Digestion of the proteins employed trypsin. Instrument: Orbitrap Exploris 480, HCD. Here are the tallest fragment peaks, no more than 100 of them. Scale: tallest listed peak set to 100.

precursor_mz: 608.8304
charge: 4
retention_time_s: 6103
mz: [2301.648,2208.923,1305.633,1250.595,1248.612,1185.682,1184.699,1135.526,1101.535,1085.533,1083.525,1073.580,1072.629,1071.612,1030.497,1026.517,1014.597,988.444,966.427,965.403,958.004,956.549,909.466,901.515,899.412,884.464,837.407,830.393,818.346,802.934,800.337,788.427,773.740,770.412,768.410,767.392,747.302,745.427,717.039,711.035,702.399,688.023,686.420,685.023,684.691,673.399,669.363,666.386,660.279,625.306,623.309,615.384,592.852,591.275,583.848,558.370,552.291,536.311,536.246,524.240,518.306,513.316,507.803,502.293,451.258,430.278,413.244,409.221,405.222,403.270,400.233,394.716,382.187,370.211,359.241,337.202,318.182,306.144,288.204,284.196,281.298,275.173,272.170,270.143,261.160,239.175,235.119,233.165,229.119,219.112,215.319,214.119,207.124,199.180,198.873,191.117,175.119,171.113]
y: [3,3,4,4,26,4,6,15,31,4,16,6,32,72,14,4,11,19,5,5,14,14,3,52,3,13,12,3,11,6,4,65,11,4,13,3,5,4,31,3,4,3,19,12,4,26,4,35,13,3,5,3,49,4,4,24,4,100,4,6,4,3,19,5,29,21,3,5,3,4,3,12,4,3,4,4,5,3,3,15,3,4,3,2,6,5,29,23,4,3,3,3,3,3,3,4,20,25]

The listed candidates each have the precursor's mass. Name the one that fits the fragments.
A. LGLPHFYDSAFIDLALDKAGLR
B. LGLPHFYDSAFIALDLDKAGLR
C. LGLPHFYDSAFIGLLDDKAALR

(C)
Matches among the b and y ions: 21 for A, 21 for B and 32 for C.

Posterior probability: 0.99
Interpreted peaks:
  536.311 y10++
  1071.612 y10+
  788.427 y7+
  901.515 y8+
  592.852 y11++
  666.386 y12++
  717.039 y19+++
  1101.535 b10+
  451.258 y8++
  235.119 internal-PH
  673.399 y6+
  1248.612 b11+
  171.113 b2+
  558.370 y5+
  233.165 internal-FI-CO
  430.278 y4+
  175.119 y1+
  507.803 y9++
  1083.525 b10-H2O+
  284.196 b3+
  958.004 y17++
  1030.497 b9+
  660.279 internal-PHFYD
  884.464 y16++
  394.716 y7++
  1014.597 y9+
  773.740 y21+++
  1184.699 y11+
  802.934 y15++
  261.160 internal-FI
  318.182 internal-FIG
  337.202 y6++
  382.187 internal-PHF
  518.306 b5+
  684.691 y18+++
  1026.517 y18++
  191.117 internal-AF-CO
  745.427 y14++
  359.241 y3+
  770.412 y7-H2O+
  583.848 y11-H2O++
  229.119 internal-LD
  288.204 y2+
  405.222 internal-GLPH
  207.124 internal-PH-CO
  219.112 internal-AF
  413.244 y4-NH3+
  306.144 internal-SAF